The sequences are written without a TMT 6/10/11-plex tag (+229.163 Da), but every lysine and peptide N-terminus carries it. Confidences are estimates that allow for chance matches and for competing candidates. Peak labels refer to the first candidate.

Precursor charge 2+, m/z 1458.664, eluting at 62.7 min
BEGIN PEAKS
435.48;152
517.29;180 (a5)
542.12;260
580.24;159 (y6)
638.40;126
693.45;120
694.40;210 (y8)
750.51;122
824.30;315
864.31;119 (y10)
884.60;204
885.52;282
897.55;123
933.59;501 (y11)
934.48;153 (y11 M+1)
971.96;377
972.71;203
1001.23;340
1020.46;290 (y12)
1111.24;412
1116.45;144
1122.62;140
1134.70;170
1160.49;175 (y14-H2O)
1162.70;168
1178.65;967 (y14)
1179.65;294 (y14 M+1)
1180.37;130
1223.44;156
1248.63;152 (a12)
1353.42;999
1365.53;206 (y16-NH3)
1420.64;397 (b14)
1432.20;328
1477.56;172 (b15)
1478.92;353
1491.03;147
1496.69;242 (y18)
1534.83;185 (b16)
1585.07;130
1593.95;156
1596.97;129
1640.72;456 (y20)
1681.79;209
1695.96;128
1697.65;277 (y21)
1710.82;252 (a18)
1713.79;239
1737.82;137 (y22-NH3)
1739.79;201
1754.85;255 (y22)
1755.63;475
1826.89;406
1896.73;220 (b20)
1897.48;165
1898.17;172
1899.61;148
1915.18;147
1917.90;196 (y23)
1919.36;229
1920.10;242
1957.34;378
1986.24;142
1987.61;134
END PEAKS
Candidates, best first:
1. GGGGSFGYSYGGGSGGGFSASS[-18.0106]LGGGFGGGSR	25%
2. GGGGSFGYSYGGGSGGGFSAS[-18.0106]SLGGGFGGGSR	15%
3. another sequence or form	60%

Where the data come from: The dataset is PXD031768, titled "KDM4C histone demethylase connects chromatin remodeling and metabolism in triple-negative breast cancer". Species sampled: Homo sapiens. Experimental condition: extract: KDM4C chromatin immunoprecipitation (RIME). The digest was prepared with trypsin. Spectra were acquired by CID fragmentation; the instrument was LTQ Orbitrap Velos. MS2 resolution: low (0.5 m/z tolerance).